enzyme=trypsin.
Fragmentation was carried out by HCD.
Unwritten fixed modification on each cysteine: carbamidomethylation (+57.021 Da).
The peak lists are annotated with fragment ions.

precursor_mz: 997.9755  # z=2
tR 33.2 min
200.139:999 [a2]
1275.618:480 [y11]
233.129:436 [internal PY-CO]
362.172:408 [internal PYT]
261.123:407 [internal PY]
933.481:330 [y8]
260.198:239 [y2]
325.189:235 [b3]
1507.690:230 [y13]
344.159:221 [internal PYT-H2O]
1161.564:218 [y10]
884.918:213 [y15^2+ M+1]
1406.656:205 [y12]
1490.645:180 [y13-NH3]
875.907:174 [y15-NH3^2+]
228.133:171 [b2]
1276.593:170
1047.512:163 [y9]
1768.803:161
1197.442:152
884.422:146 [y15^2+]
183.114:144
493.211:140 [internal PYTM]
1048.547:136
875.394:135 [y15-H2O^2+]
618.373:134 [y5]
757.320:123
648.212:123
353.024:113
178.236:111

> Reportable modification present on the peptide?
No, nothing to report.

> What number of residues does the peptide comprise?
The peptide is 17 residues long.

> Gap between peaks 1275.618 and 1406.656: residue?
The spacing comes out at 131.038. That corresponds to methionine (M), residue mass 131.040.

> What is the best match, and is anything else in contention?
{"NLPYTMNNNSNNNMLLK": "firm"}

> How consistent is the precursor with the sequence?
Calc. m/z 997.9748, error +0.7 ppm.

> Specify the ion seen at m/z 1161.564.
At m/z 1161.564 the ion is y10, which denotes the last 10 residues (NNSNNNMLLK), charge 1+.

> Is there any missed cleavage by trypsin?
There are none.